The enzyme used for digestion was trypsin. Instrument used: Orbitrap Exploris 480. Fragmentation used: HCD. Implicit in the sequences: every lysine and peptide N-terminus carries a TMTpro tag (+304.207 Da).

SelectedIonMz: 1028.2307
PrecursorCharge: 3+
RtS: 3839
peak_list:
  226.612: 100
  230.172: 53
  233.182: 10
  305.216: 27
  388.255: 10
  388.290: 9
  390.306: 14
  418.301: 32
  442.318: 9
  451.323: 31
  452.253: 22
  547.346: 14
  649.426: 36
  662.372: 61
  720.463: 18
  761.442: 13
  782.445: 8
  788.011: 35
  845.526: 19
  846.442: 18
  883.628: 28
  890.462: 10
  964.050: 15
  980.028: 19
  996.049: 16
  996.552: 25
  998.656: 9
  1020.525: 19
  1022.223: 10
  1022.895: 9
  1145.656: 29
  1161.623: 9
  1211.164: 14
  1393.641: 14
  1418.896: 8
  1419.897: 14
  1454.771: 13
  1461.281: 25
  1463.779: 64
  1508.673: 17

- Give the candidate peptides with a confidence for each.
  {"IEDVGSDEEDDSGKDKK": "99%"}

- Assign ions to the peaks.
  y1 = 451.323; y2 = 883.628; y2^2 = 442.318; y3 = 998.656; y6^2 = 788.011; y7^2 = 845.526; y13^2 = 1161.623; y14^2 = 1211.164; b1 = 418.301; b2 = 547.346; b3 = 662.372; b4 = 761.442; b7 = 1020.525; b10 = 1393.641; b11 = 1508.673; a1 = 390.306; parent-H2O^3 = 1022.223; whole tag = 305.216

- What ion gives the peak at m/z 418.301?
  The ion at m/z 418.301 is b1, corresponding to the first residue (I), charge 1+.